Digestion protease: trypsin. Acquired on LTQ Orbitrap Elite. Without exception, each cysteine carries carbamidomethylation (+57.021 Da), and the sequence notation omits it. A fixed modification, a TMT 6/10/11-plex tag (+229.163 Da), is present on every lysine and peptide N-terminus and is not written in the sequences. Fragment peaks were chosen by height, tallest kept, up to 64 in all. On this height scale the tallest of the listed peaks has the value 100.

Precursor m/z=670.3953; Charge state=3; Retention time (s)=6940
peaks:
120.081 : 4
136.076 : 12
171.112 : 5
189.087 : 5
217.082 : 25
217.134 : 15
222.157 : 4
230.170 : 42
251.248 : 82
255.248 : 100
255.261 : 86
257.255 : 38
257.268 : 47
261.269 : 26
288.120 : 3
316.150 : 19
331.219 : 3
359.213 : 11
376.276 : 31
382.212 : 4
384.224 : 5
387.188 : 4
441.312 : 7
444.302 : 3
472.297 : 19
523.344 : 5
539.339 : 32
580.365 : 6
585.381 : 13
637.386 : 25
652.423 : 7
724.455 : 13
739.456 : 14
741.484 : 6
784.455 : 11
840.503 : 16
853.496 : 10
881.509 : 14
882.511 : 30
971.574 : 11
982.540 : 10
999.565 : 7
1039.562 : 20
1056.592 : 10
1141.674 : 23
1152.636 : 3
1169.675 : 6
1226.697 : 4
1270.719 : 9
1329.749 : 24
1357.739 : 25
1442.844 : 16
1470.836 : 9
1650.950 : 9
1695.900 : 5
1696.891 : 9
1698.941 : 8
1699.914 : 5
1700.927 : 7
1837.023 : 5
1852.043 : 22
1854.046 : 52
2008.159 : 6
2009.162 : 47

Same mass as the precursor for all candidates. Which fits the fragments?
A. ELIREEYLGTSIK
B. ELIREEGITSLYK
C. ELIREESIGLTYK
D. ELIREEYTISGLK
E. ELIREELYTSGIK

The answer is B.

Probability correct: 0.99
Annotation: {"136.076": "immonium Y", "230.170": "whole tag", "331.219": "a1", "359.213": "b1", "376.276": "y1", "444.302": "a2", "472.297": "b2", "539.339": "y2", "585.381": "b3", "652.423": "y3", "724.455": "b4-NH3", "739.456": "y4", "741.484": "b4", "840.503": "y5", "853.496": "b5-NH3", "971.574": "a6", "982.540": "b6-NH3", "999.565": "b6", "1039.562": "b7-NH3", "1056.592": "b7", "1141.674": "a8", "1152.636": "b8-NH3", "1169.675": "b8", "1270.719": "b9", "1329.749": "a10", "1357.739": "b10", "1442.844": "a11", "1470.836": "b11", "1650.950": "y12", "2009.162": "precursor"}